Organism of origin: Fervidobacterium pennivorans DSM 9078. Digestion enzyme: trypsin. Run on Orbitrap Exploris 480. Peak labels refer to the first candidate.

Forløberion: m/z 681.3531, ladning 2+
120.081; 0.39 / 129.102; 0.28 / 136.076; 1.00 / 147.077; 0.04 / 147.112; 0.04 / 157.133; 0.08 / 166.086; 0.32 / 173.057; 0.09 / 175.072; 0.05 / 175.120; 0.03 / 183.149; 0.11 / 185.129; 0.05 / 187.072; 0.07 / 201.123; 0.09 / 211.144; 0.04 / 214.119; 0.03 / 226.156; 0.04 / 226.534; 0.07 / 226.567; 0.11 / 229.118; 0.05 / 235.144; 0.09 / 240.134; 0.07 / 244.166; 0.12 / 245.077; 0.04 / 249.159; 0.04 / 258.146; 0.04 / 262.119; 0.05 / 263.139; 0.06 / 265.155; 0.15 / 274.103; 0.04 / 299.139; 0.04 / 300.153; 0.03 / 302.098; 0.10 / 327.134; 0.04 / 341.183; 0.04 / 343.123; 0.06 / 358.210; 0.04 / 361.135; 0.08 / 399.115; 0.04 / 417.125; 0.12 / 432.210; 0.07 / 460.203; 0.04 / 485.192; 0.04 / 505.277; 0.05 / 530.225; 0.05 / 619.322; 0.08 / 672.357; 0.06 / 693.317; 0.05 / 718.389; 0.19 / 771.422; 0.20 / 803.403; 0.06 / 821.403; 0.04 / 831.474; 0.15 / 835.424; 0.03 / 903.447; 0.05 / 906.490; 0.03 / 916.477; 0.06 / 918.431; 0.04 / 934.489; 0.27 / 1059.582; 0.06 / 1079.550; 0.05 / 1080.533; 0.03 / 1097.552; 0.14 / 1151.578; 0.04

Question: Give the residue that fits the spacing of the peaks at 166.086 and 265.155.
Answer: The observed gap, 99.069, agrees with the residue mass of valine (V), 99.068.

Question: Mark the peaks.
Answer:
ion	m/z
y1 +F	166.086
y2 +V	265.155
b6	672.357
b7 +V	771.422
b8 +Y	934.489
b9 +Y	1097.552
b8-H2O	916.477
b9-H2O	1079.550
b9-NH3	1080.533
a8	906.490
internal-EV-CO	201.123
internal-EV	229.118
internal-VY-CO	235.144
internal-VY	263.139
internal-YY-CO	299.139
internal-YY	327.134
imm. F	120.081
imm. Y	136.076

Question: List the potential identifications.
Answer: IKTEAEVYYVF (99%)

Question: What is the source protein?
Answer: Peptidase family protein (Ferpe_1345, H9UD29), residues 195 to 205.